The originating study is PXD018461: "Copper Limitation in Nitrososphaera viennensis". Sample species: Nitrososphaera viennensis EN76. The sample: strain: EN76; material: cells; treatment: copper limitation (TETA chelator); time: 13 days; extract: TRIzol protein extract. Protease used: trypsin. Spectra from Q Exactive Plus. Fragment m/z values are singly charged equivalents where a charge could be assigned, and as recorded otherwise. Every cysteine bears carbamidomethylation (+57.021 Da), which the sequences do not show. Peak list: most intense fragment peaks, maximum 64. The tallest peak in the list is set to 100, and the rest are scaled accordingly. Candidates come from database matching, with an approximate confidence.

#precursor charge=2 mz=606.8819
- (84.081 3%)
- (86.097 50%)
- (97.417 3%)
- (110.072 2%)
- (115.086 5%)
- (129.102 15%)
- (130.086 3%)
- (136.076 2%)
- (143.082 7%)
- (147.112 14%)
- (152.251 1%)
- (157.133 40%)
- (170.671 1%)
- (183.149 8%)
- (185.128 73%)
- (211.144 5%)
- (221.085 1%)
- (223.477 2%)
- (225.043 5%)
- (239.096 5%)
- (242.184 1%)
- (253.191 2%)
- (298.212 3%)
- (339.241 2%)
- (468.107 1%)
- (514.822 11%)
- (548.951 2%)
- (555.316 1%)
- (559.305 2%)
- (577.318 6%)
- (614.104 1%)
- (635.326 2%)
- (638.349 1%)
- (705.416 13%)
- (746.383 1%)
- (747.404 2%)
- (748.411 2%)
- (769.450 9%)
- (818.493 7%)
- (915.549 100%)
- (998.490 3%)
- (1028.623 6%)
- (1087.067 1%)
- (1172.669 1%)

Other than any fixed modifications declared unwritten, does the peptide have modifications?
No, nothing to report.

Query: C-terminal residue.
Residue: lysine (K).

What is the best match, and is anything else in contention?
* AILPLKSETLK: 0.99

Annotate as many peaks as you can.
K-NH3 immonium at 84.081, L/I immonium at 86.097, y1-H2O at 129.102, y1-NH3 at 130.086, y1 at 147.112, a2 at 157.133, LP-CO internal at 183.149, b2 at 185.128, LP internal at 211.144, y2-H2O at 242.184, b3 at 298.212, PLK internal at 339.241, y9²⁺ at 514.822, PLKSE internal at 555.316, y5-H2O at 559.305, y5 at 577.318, y6 at 705.416, y7 at 818.493, y8 at 915.549

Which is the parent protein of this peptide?
Putative ribosome maturation protein SDO1 (NVIE_000230, A0A060HKU3), residues 154 to 164.